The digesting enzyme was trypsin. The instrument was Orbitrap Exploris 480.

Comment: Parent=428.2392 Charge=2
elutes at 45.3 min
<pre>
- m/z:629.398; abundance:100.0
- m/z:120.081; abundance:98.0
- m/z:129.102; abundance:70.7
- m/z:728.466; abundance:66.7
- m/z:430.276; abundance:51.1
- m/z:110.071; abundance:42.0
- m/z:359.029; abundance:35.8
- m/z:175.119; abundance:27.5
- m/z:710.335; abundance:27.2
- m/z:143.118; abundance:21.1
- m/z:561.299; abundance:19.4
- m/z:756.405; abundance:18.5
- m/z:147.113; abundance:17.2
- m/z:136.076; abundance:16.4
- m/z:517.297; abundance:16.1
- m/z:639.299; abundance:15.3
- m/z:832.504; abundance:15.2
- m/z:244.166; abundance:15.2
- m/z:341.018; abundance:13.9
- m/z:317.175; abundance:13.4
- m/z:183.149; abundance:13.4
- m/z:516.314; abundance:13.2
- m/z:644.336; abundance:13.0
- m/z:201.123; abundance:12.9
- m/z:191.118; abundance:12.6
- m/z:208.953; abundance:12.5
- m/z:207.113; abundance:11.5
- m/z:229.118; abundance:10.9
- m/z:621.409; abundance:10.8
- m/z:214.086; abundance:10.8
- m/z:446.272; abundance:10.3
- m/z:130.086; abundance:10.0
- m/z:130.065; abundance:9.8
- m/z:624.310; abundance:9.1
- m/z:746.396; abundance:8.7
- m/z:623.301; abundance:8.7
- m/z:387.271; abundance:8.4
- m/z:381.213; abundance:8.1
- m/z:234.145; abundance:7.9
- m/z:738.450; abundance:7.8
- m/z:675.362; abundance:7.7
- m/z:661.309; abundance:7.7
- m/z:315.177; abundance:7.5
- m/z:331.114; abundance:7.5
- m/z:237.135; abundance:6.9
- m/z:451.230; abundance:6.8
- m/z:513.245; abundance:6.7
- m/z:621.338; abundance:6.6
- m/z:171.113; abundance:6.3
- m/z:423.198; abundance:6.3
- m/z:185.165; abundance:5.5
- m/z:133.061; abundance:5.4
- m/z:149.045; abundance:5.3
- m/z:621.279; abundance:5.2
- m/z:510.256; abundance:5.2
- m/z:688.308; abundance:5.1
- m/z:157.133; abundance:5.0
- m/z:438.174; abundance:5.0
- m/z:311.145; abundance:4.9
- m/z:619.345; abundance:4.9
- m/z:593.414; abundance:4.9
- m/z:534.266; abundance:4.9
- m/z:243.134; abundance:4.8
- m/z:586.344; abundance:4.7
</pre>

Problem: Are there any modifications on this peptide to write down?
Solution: Modifications to report: none.

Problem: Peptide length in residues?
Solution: 7 residues in total.

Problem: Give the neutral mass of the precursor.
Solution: Evaluating 2 × (m/z − 1.00728) gives 854.464 Da.

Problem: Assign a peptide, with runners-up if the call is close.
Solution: VHDIFPK
ID confidence: 95%

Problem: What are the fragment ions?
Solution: {"147.113": "y1", "244.166": "y2", "619.345": "y5", "756.405": "y6", "237.135": "b2", "129.102": "y1-H2O", "130.086": "y1-NH3", "513.245": "int. HDIF", "110.071": "imm. H", "120.081": "imm. F"}

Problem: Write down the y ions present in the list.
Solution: y1, y2, y5 and y6.

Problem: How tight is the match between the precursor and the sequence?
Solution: That is an error of -1.4 ppm, since the calculated m/z is 428.2398.

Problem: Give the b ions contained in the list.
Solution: b2.

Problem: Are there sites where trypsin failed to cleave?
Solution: Missed cleavages: none.